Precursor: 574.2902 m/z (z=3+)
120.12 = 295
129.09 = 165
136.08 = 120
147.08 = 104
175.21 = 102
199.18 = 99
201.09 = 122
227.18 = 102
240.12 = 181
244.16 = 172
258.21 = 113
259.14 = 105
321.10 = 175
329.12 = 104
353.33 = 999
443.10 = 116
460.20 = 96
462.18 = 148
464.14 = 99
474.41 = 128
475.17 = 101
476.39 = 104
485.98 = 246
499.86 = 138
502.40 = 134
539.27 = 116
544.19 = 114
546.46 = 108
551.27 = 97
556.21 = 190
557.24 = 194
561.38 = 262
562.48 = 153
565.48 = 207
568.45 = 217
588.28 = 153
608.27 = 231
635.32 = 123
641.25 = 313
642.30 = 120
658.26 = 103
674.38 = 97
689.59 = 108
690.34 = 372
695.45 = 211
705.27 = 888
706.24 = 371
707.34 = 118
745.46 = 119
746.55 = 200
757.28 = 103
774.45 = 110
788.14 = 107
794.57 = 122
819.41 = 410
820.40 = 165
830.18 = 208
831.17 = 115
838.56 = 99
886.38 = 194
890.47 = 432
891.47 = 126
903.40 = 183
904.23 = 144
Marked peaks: {"Imm-F": 120.12, "y1-H2O": 129.09, "y1": 147.08, "b2": 244.16, "y7(2+)": 353.33, "y4-H2O": 462.18, "y9(2+)": 474.41, "y5": 551.27, "b10(2+)": 557.24, "parent-H2O(3+)": 568.45, "y6": 608.27, "b6-NH3": 658.26, "y13(2+)": 690.34, "y7": 705.27, "y7 isotope": 706.24, "b7": 774.45, "b15(2+) or y15-H2O(2+)": 788.14, "b8": 903.40}
Matches:
1. QDVGKFVELPGAEM(+15.99)GK, probability 99%
PTMs: oxidation on M14
Formula: C75H121N19O25S
Monoisotopic mass: 1719.8502 Da
Precursor mass error: -0.8 ppm
Explained intensity: 41%
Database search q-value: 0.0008
Protein match: Bifunctional glutamate/proline--tRNA ligase (Eprs1, Q8CGC7)
Observed mass: 1719.849 Da
Residues whose order the peaks leave open: Q1-D2, G4-V7, A12-G15

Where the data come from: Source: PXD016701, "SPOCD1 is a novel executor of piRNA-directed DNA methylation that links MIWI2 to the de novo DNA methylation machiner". This sample is of Mus musculus origin. Proteolysis was carried out with trypsin. The spectra come from Orbitrap Fusion Lumos, and fragmentation was by HCD. Fragments were measured at unit resolution, so match them within 0.5 m/z.